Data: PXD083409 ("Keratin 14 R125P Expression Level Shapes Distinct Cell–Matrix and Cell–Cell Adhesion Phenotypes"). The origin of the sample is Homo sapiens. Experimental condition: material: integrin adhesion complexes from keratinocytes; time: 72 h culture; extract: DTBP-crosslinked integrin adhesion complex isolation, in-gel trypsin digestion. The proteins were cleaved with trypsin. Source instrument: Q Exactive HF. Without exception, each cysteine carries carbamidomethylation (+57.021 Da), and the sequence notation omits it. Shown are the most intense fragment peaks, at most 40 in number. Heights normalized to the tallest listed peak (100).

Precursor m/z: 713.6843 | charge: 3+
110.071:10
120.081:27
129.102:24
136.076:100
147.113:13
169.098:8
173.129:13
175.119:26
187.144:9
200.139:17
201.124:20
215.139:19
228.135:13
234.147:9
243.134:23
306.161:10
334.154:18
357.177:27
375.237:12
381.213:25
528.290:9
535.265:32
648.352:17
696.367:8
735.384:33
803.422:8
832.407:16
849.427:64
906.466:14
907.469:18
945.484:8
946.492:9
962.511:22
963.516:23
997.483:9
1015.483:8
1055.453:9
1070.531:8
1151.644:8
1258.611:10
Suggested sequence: LENIN[+0.9840]GVTDGYLNSLCTVR (confidence 0.90)
Mods: deamidation on N5
Formula: C90H147N25O33S
Calculated mass: 2138.0314 Da
Mass error: -0.1 ppm
Matched intensity: 66%
Source protein: Desmoplakin (DSP, P15924)
Residues the ladder does not order: L1-E2, I4-Y11, T17-V18
Assignments: 136.076 [Y immonium] | 849.427 [y7] | 735.384 [y6] | 535.265 [y4] | 357.177 [b3] | 175.119 [y1] | 243.134 [b2] | 963.516 [y8 isotope] | 962.511 [y8] | 201.124 [internal-VT] | 215.139 [a2] | 648.352 [y5] | 200.139 [internal-NI-CO] | 832.407 [y7-NH3] | 228.135 [internal-NI] | 173.129 [internal-VT-CO] | 375.237 [y3] | 946.492 [y8-NH3 isotope] | 945.484 [y8-NH3]